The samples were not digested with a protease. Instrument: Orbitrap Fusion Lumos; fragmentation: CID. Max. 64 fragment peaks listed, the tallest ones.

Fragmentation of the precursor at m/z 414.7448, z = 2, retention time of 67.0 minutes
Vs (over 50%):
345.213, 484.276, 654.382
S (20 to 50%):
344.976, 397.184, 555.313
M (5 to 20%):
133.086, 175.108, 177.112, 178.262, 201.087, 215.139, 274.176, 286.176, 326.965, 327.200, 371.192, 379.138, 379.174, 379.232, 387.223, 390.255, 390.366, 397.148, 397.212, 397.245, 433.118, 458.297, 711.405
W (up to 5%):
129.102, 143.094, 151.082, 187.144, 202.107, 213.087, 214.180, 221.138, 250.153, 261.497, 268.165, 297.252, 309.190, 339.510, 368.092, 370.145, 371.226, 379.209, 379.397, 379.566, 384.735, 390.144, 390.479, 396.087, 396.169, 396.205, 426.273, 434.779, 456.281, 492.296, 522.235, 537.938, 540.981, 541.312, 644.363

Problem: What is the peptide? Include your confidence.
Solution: ALADIAVGV
Certainty: firm

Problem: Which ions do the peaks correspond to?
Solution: [(484.276, "b5"), (345.213, "y4"), (654.382, "b7"), (555.313, "b6"), (458.297, "y5"), (175.108, "y2"), (274.176, "y3"), (711.405, "b8"), (371.192, "b4"), (327.200, "y4-H2O"), (456.281, "a5"), (644.363, "y7")]

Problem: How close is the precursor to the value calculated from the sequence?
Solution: Against the calculated m/z of 414.7449, the error is -0.3 ppm.

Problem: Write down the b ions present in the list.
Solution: b4, b5, b6, b7 and b8.

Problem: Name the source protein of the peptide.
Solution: Adenosine receptor A3 (ADORA3, P0DMS8), residues 55 to 63.